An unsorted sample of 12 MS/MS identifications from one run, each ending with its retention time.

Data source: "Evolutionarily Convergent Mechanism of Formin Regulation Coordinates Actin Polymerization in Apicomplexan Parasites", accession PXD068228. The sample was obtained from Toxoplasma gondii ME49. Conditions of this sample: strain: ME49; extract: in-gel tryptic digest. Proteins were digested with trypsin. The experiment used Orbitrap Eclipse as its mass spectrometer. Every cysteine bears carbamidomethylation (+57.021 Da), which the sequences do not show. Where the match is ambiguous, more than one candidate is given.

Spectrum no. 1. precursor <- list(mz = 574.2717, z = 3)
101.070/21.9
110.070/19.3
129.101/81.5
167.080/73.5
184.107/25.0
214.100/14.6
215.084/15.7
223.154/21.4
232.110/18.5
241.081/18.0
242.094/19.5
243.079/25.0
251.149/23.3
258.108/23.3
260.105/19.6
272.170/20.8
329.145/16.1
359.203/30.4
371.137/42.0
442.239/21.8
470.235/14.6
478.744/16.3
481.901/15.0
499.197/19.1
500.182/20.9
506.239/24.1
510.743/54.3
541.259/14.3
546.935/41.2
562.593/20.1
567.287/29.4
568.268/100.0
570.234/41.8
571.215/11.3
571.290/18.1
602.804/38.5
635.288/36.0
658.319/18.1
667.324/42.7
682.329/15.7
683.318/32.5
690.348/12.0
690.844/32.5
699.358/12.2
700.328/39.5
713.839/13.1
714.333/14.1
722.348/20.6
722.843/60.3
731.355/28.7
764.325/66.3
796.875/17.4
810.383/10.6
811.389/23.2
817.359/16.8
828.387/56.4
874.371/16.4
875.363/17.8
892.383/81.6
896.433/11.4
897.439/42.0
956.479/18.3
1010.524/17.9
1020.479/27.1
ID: QMQEALKQEEM[+15.9949]SPR
Probability correct: 0.99
Fragment matches: a1 = 101.070, a2 = 232.110, b2-H2O = 242.094, b2-NH3 = 243.079, int QE = 258.108, b2 = 260.105, y2 = 272.170, int QEA = 329.145, y3 = 359.203, b3-NH3 = 371.137, y4-CH4SO = 442.239, b8-H2O 2+ = 470.235, y8-CH4SO 2+ = 478.744, b4-H2O = 499.197, b4-NH3 = 500.182, y4 = 506.239, y8 2+ = 510.743, y9 2+ = 567.287, parent-H2O 3+ = 568.268, b5-H2O = 570.234, b5-NH3 = 571.215, y10 2+ = 602.804, y5 = 635.288, y11-H2O 2+ = 658.319, y11 2+ = 667.324, b6-H2O = 683.318, y12-CH4SO 2+ = 699.358, y6-CH4SO = 700.328, y12-H2O 2+ = 722.348, y12-NH3 2+ = 722.843, y12 2+ = 731.355, y6 = 764.325, y13 2+ = 796.875, y7-CH4SO = 828.387, y7-H2O = 874.371, y7-NH3 = 875.363, y7 = 892.383, y8-CH4SO = 956.479, y8 = 1020.479
RT: 21.5 min

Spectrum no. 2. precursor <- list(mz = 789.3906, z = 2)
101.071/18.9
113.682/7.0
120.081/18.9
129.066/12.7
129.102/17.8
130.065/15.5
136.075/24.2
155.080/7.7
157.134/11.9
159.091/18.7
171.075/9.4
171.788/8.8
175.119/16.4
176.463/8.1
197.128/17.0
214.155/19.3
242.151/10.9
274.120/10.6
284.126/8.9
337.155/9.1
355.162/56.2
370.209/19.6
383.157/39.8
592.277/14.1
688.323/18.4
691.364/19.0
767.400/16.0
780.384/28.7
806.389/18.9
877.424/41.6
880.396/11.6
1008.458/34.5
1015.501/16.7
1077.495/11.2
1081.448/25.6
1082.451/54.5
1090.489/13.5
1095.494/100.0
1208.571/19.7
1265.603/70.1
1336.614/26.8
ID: ALQGLSMADVNMTAR
Probability correct: 0.99
Fragment matches: Q immonium = 101.071, a2 = 157.134, y1 = 175.119, int LQ-CO = 214.155, int LQ = 242.151, b4 = 370.209, y5 = 592.277, y13-H2O 2+ = 688.323, y6 = 691.364, parent-H2O 2+ = 780.384, y7 = 806.389, y8 = 877.424, y9 = 1008.458, y10-H2O = 1077.495, y10 = 1095.494, y11 = 1208.571, y12 = 1265.603
RT: 73.3 min

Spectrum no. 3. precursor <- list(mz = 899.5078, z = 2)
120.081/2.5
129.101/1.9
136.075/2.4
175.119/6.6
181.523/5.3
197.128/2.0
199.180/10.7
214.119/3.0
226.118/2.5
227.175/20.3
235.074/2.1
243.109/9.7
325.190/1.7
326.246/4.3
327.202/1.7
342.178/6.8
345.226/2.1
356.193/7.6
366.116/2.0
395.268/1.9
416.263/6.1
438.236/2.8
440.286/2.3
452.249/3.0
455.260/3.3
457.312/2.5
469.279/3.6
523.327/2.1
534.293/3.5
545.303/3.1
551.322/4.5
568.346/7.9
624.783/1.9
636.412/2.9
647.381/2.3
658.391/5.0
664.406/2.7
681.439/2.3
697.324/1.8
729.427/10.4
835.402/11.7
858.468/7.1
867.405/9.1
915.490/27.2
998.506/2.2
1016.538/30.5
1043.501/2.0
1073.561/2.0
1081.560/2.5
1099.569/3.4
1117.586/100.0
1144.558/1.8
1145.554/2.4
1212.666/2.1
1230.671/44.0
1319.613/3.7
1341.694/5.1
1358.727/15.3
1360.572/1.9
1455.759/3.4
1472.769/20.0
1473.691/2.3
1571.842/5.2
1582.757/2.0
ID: LLVNQITTGEALEAAVR
Probability correct: 0.99
Fragment matches: y1 = 175.119, a2 = 199.180, int VN = 214.119, b2 = 227.175, int NQ = 243.109, b3 = 326.246, int LVN = 327.202, int VNQ = 342.178, y3 = 345.226, int NQI = 356.193, y4 = 416.263, b4 = 440.286, int LVNQ = 455.260, y5 = 545.303, b5-NH3 = 551.322, b5 = 568.346, y6 = 658.391, b6-NH3 = 664.406, b6 = 681.439, y7 = 729.427, y8 = 858.468, y9 = 915.490, y10 = 1016.538, y11-H2O = 1099.569, y11 = 1117.586, y12-H2O = 1212.666, y12 = 1230.671, y13-NH3 = 1341.694, y13 = 1358.727, y14-NH3 = 1455.759, y14 = 1472.769, y15 = 1571.842
RT: 87.0 min

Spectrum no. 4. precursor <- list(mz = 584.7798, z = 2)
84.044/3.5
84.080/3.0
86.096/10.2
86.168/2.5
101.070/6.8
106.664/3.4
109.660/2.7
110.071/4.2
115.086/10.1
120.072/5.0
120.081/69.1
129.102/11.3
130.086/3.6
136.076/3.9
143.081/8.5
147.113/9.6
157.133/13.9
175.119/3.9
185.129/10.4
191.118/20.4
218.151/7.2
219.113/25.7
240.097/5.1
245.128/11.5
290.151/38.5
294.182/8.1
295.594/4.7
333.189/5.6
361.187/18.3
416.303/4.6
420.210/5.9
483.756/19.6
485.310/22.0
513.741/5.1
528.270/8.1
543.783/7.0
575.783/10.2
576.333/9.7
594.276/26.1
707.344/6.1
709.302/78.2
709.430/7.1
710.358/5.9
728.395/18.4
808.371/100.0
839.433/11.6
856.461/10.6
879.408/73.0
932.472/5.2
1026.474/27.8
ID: AAFAVDSSSADK
Probability correct: 0.99
Fragment matches: K-NH3 immonium = 84.080, a2 = 115.086, F immonium = 120.081, y1-H2O = 129.102, y1-NH3 = 130.086, b2 = 143.081, y1 = 147.113, int AF-CO = 191.118, int AF = 219.113, b3 = 290.151, b4 = 361.187, y4 = 420.210, y10 2+ = 513.741, y6 = 594.276, y7 = 709.302, y8 = 808.371, y9 = 879.408, y10 = 1026.474
RT: 25.7 min

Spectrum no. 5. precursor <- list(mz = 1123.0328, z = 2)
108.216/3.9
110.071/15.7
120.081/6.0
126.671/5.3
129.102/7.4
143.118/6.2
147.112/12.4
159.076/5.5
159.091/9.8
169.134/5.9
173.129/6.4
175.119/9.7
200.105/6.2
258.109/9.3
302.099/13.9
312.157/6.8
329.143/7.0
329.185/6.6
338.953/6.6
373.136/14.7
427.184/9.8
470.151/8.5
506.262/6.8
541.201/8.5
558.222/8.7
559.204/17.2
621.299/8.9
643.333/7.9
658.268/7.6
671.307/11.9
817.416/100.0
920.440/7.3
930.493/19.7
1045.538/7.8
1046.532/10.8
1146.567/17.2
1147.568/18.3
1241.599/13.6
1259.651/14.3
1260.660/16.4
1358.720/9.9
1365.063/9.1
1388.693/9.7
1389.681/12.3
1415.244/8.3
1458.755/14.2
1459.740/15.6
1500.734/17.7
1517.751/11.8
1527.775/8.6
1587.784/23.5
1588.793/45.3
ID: GEDDAAVAQELTDIPVDDMLK
Probability correct: 0.98
Fragment matches: y1-H2O = 129.102, y1 = 147.112, a2 = 159.076, int AQ = 200.105, int QE = 258.109, b3 = 302.099, int PVD = 312.157, int AQE = 329.143, int DDAA = 373.136, int PVDD = 427.184, b5-H2O = 470.151, y4 = 506.262, int PVDDM = 558.222, b6 = 559.204, y5 = 621.299, b7 = 658.268, int PVDDML = 671.307, y7 = 817.416, y8 = 930.493, y9 = 1045.538, y10 = 1146.567, y10 isotope = 1147.568, y11 = 1259.651, y11 isotope = 1260.660, y12 = 1388.693, y14 = 1587.784
RT: 102.9 min

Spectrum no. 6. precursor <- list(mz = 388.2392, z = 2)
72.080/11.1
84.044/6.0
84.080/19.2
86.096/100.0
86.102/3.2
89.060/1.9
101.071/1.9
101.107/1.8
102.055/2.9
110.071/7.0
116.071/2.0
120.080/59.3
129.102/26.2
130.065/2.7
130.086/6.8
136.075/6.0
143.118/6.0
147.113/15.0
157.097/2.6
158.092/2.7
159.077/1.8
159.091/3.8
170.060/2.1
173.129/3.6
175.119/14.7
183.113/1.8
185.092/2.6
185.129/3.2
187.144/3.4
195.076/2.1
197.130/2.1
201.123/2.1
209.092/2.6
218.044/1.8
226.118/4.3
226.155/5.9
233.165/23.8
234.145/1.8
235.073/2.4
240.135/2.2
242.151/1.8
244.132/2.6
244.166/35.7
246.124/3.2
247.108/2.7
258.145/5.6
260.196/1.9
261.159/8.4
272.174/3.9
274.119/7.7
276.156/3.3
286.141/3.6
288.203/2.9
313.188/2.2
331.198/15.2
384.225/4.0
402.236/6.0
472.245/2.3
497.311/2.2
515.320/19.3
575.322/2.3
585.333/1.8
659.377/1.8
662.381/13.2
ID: LFLASPK
Probability correct: 0.99
Fragment matches: K-NH3 immonium = 84.080, L/I immonium = 86.096, K immonium = 101.107, F immonium = 120.080, y1-H2O = 129.102, y1-NH3 = 130.086, y1 = 147.113, int SP-CO = 157.097, int AS = 159.077, int SP = 185.092, int LA = 185.129, y2-H2O = 226.155, a2 = 233.165, y2 = 244.166, b2 = 261.159, y3-H2O = 313.188, y3 = 331.198, y4-H2O = 384.225, y4 = 402.236, y5-H2O = 497.311, y5 = 515.320, y6 = 662.381
RT: 41.1 min

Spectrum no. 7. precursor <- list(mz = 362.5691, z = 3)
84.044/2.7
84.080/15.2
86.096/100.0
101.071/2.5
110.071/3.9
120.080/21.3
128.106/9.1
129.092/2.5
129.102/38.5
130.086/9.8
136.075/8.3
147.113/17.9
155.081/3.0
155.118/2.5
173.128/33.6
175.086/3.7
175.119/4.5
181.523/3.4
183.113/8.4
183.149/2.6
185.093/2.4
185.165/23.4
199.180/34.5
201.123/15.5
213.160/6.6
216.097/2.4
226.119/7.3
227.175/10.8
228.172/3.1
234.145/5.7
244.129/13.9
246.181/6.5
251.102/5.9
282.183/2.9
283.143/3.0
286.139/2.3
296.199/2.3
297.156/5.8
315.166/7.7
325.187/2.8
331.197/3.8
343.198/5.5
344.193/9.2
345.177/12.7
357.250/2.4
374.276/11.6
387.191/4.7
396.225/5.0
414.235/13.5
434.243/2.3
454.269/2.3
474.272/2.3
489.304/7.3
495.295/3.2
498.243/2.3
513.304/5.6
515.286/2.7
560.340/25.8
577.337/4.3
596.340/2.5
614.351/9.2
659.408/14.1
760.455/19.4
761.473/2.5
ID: LLVTVADKVK
Probability correct: 0.99
Fragment matches: K-NH3 immonium = 84.080, L/I immonium = 86.096, y1-H2O = 129.102, y1-NH3 = 130.086, y1 = 147.113, int VT-CO = 173.128, int VT-H2O = 183.113, int LV-CO = 185.165, a2 = 199.180, int VT = 201.123, int LV = 213.160, b2 = 227.175, y2-H2O = 228.172, int DK = 244.129, y2 = 246.181, int VAD = 286.139, int ADK = 315.166, int DKV = 343.198, y3-NH3 = 357.250, y3 = 374.276, int VADK = 414.235, y4 = 489.304, y5 = 560.340, y6 = 659.408, y7 = 760.455
RT: 38.7 min

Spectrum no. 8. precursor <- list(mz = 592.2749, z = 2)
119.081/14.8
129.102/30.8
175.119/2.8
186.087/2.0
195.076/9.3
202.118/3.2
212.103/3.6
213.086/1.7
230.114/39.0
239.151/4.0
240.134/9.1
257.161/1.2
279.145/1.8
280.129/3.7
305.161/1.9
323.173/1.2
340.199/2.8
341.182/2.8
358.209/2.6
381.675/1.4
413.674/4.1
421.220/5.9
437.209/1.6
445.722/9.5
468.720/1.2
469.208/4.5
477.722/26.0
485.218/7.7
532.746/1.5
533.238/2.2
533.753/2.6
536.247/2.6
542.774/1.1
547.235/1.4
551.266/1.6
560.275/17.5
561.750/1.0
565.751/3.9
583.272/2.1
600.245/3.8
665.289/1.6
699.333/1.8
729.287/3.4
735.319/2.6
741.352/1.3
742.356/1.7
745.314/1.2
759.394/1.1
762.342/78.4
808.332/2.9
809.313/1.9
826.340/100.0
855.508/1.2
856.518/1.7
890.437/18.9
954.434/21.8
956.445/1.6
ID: TQKPEDYM[+15.9949]R
Probability correct: 0.99
Fragment matches: y1 = 175.119, a2 = 202.118, b2-H2O = 212.103, b2-NH3 = 213.086, b2 = 230.114, int QK = 257.161, b3-H2O = 340.199, b3-NH3 = 341.182, b3 = 358.209, y6-CH4SO 2+ = 381.675, y6 2+ = 413.674, y3-CH4SO = 421.220, y7-CH4SO 2+ = 445.722, y7-H2O 2+ = 468.720, y7-NH3 2+ = 469.208, y7 2+ = 477.722, y3 = 485.218, y8-H2O 2+ = 532.746, y8-NH3 2+ = 533.238, y4-CH4SO = 536.247, parent-CH4SO 2+ = 560.275, parent-H2O 2+ = 583.272, y4 = 600.245, y5-CH4SO = 665.289, b6 = 699.333, y5 = 729.287, y6-CH4SO = 762.342, y6-H2O = 808.332, y6-NH3 = 809.313, y6 = 826.340, y7-CH4SO = 890.437, y7 = 954.434
RT: 11.3 min

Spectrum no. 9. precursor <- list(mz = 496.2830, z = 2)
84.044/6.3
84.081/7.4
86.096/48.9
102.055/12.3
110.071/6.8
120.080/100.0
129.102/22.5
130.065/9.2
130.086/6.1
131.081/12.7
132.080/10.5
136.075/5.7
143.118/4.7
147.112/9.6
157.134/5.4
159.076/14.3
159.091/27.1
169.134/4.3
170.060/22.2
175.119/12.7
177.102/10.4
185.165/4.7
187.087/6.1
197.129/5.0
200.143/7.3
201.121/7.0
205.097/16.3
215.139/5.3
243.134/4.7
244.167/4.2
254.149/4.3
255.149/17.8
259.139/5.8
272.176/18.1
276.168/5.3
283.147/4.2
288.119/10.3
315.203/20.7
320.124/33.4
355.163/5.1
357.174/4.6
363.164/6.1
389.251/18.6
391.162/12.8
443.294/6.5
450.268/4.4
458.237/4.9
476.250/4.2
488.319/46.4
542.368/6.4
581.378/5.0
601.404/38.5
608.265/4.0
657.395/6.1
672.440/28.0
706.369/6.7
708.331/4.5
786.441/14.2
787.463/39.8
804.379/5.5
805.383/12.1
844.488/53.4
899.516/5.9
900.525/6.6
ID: FGDAIVLTR
Probability correct: 0.99
Fragment matches: L/I immonium = 86.096, F immonium = 120.080, y1 = 175.119, a2 = 177.102, b2-H2O = 187.087, int LT-H2O = 197.129, b2 = 205.097, int LT = 215.139, y2-NH3 = 259.139, y2 = 276.168, b3 = 320.124, int GDAI = 357.174, a4 = 363.164, y3 = 389.251, b4 = 391.162, y4 = 488.319, y5 = 601.404, y6 = 672.440, y7 = 787.463, y8 = 844.488
RT: 57.7 min

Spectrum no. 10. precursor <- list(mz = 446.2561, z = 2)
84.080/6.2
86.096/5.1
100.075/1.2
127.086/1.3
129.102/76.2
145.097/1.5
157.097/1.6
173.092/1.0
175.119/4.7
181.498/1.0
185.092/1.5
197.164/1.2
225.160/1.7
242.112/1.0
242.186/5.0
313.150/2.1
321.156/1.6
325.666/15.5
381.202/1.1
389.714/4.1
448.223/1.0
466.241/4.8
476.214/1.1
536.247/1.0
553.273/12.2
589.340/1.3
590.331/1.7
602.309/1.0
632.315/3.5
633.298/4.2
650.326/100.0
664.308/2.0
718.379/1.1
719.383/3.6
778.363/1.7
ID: LKPSGAYR
Probability correct: 0.99
Fragment matches: K-NH3 immonium = 84.080, L/I immonium = 86.096, int PS-CO = 157.097, y1 = 175.119, int PS = 185.092, b2-NH3 = 225.160, int PSG = 242.112, b2 = 242.186, int PSGA = 313.150, y2-NH3 = 321.156, y6 2+ = 325.666, y7-NH3 2+ = 381.202, y7 2+ = 389.714, y4 = 466.241, int PSGAY = 476.214, y5-NH3 = 536.247, y5 = 553.273, y6-H2O = 632.315, y6-NH3 = 633.298, y6 = 650.326
RT: 12.6 min

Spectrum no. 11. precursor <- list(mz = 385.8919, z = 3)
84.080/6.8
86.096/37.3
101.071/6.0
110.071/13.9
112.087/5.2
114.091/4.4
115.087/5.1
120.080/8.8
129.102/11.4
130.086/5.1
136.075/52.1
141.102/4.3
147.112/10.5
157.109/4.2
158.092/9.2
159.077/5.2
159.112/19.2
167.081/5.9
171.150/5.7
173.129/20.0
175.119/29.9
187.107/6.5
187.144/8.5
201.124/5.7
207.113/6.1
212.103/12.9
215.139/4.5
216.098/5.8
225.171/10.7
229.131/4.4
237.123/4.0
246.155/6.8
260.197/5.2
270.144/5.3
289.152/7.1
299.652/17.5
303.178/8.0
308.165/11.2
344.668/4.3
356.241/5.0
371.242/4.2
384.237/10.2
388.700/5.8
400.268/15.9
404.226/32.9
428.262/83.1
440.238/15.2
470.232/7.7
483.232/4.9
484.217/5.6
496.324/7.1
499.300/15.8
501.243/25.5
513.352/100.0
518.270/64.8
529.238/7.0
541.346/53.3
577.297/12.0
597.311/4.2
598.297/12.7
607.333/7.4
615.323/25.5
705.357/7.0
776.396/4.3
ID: RLTGLPNGTAR
Probability correct: 0.99
Fragment matches: L/I immonium = 86.096, R-NH3 immonium = 112.087, y1-H2O = 157.109, y1-NH3 = 158.092, int TG = 159.077, y1 = 175.119, int LT-CO = 187.144, int PN = 212.103, int LT = 215.139, y2-NH3 = 229.131, y2 = 246.155, y6-NH3 2+ = 299.652, y6 2+ = 308.165, b3 = 371.242, a4 = 400.268, y4 = 404.226, b4 = 428.262, y5-NH3 = 501.243, a5 = 513.352, y5 = 518.270, b5 = 541.346, y6-H2O = 597.311, y6-NH3 = 598.297, y6 = 615.323
RT: 19.1 min

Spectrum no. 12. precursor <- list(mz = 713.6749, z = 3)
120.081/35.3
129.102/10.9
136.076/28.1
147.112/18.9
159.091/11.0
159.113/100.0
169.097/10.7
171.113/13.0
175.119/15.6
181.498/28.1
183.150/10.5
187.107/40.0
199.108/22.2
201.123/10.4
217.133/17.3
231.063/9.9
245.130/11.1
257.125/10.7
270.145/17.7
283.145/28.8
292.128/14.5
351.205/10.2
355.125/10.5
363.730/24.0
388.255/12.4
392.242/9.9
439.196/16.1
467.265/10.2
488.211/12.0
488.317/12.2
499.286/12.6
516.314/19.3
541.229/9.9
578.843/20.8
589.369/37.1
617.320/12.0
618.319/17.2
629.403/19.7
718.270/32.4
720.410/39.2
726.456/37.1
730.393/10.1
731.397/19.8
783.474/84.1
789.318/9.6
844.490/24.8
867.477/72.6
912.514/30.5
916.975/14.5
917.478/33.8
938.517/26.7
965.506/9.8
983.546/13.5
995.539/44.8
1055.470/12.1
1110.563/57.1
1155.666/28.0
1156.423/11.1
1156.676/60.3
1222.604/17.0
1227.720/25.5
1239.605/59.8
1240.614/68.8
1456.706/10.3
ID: FYQPFAGDDDAEGPLQQLK
Probability correct: 0.99
Fragment matches: F immonium = 120.081, y1-H2O = 129.102, Y immonium = 136.076, y1 = 147.112, a2 = 283.145, y6 2+ = 363.730, y3 = 388.255, y7 2+ = 392.242, b3 = 439.196, int PLQQ = 467.265, int PFAGD = 488.211, y4-NH3 = 499.286, y4 = 516.314, y5 = 629.403, y6 = 726.456, y7 = 783.474, y8 = 912.514, y9 = 983.546, y14 = 1456.706
RT: 86.7 min